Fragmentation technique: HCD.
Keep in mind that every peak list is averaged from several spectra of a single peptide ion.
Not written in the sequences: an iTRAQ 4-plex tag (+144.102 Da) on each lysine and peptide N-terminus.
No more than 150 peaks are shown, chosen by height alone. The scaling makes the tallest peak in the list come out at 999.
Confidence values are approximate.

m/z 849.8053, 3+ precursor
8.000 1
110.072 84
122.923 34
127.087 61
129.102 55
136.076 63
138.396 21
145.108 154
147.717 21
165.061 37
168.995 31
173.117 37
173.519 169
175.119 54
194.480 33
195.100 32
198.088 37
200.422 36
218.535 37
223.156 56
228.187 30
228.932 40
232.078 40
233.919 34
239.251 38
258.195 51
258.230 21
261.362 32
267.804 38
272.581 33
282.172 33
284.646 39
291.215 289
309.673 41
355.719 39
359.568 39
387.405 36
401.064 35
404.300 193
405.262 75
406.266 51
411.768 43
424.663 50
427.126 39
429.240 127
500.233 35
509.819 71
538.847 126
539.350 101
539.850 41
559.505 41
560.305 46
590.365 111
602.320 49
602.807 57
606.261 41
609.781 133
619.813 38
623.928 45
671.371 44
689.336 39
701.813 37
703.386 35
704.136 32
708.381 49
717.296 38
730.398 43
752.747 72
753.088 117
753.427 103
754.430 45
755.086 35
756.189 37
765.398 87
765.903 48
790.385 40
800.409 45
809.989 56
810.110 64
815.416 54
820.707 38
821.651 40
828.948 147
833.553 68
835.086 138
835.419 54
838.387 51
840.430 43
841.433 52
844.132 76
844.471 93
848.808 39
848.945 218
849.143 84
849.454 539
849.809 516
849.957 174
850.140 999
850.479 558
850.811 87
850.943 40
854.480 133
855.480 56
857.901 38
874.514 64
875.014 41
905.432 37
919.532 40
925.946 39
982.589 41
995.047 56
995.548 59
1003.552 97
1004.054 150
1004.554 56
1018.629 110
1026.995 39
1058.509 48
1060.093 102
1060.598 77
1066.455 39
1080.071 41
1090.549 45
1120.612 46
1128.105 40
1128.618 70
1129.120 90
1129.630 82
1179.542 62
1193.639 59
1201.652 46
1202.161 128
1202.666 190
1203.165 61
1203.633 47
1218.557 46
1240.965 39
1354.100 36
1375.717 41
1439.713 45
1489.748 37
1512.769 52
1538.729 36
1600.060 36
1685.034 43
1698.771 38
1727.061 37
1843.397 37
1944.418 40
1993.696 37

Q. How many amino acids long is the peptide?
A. Peptide length = 18 residues.

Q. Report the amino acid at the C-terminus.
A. Lysine, symbol K.

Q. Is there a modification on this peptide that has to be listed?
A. No.

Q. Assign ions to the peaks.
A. [(291.215, "y1"), (833.553, "y5"), (1018.629, "y7"), (509.819, "y7^2"), (809.989, "y12^2"), (874.514, "y13^2"), (1003.552, "y15^2"), (1060.093, "y16^2"), (1128.618, "y17^2"), (752.747, "y17^3"), (429.240, "b2"), (671.371, "b4"), (800.409, "b5"), (765.398, "b11^2"), (995.047, "y15-NH3^2"), (1512.769, "b11-NH3"), (844.132, "p-NH3^3"), (849.809, "p^3"), (110.072, "H immonium"), (145.108, "intact tag"), (753.088, "y17^3 13C"), (753.427, "y17^3 13C2"), (765.903, "b11^2 13C"), (844.471, "p-NH3^3 13C"), (850.140, "p^3 13C"), (850.479, "p^3 13C2"), (850.811, "p^3 13C3"), (875.014, "y13^2 13C"), (995.548, "y15-NH3^2 13C"), (1004.054, "y15^2 13C"), (1004.554, "y15^2 13C2"), (1060.598, "y16^2 13C"), (1129.120, "y17^2 13C"), (1129.630, "y17^2 13C2")]

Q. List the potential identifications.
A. FHIEEEGKGVDANGNKVK (0.99)